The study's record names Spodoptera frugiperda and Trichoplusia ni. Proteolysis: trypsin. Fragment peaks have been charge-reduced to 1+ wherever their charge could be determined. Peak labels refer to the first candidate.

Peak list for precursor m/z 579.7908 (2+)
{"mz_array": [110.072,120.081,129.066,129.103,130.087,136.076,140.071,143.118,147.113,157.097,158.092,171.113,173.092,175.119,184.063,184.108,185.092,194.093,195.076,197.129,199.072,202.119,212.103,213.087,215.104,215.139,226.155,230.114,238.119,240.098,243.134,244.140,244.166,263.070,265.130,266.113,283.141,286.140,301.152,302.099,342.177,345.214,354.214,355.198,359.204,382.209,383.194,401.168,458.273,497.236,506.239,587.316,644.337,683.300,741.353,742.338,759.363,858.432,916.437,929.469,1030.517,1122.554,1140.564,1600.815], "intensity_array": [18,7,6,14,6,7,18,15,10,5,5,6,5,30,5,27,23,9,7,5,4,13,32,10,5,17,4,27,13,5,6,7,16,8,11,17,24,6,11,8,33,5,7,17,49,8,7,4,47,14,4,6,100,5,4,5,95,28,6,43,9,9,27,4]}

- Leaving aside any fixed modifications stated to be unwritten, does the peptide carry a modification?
  The answer is yes: deamidation on N5.

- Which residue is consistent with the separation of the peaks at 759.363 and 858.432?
  A gap of 99.069 fits valine (V), residue mass 99.068.

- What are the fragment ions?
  [(143.118, "int AV-CO"), (157.097, "int PS-CO"), (158.092, "y1-NH3"), (171.113, "int AV"), (173.092, "int TA"), (175.119, "y1"), (185.092, "int PS"), (197.129, "int VP"), (202.119, "a2"), (212.103, "b2-H2O"), (213.087, "b2-NH3"), (215.104, "int VN(+0.98)"), (230.114, "b2"), (244.140, "y2-H2O"), (283.141, "b3-H2O"), (286.140, "int AVN(+0.98)"), (301.152, "b3"), (302.099, "int N(+0.98)GE"), (342.177, "y3-NH3"), (359.204, "y3"), (382.209, "b4-H2O"), (383.194, "b4-NH3"), (401.168, "int VN(+0.98)GE"), (458.273, "y4"), (497.236, "b5-H2O"), (587.316, "y5"), (644.337, "y6"), (683.300, "b7-H2O"), (741.353, "y7-H2O"), (742.338, "y7-NH3"), (759.363, "y7"), (858.432, "y8"), (929.469, "y9"), (1030.517, "y10")]

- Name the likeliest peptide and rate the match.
  1. QTAVN(+0.98)GEVPSR 99%

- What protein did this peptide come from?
  Adenylosuccinate synthetase (LOC118275336, A0A2H1W6Y8, Spodoptera frugiperda), residues 9 to 19.

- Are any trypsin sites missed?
  None.

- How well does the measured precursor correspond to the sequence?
  Referenced to the computed m/z of 579.7911, the error is -0.5 ppm.